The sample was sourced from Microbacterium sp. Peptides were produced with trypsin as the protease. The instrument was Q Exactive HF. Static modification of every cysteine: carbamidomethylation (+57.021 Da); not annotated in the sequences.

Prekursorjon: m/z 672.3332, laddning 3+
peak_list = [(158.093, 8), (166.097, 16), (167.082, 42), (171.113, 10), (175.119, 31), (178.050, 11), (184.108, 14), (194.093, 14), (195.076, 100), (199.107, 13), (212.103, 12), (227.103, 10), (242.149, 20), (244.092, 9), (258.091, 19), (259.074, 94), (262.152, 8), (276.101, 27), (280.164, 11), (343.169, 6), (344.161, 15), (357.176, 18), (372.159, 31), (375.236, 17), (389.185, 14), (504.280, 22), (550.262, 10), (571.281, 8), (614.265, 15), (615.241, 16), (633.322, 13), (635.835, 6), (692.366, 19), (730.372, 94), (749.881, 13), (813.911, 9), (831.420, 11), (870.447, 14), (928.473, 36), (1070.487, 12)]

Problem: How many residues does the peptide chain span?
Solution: 17 residues in total.

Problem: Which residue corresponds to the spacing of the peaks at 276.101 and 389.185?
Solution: Taking the difference yields 113.084, in agreement with leucine or isoleucine (L/I), residue mass 113.084.

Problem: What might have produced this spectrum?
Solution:
1) QM(ox)LQDLGREPTPEELSR 99%

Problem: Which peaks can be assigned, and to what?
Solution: 158.09 -> y1-NH3, 171.11 -> internal LG, 175.12 -> y1, 199.11 -> internal PT, 212.10 -> b2-CH4SO, 227.10 -> internal EP, 242.15 -> internal LQ, 244.09 -> internal QD, 258.09 -> b2-H2O, 259.07 -> b2-NH3, 262.15 -> y2, 276.10 -> b2, 357.18 -> y6-NH3++, 372.16 -> b3-NH3, 375.24 -> y3, 389.19 -> b3, 504.28 -> y4, 614.27 -> b5-H2O, 615.24 -> b5-NH3, 633.32 -> y5, 692.37 -> y12++, 730.37 -> y6, 749.88 -> y13++, 813.91 -> y14++, 831.42 -> y7, 870.45 -> y15++, 928.47 -> y8, 1070.49 -> b9-NH3

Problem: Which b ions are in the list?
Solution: b2 and b3.

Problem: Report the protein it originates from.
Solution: RNA polymerase sigma factor SigA (sigA, A0A2T7W450, Microbacterium testaceum), residues 299 to 315 (not unique: other genes encoding it, 1).

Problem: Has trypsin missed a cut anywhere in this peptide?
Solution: The peptide has 1, after R8.

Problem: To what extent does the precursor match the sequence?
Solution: Using the theoretical m/z of 672.3336, one obtains an error of -0.6 ppm.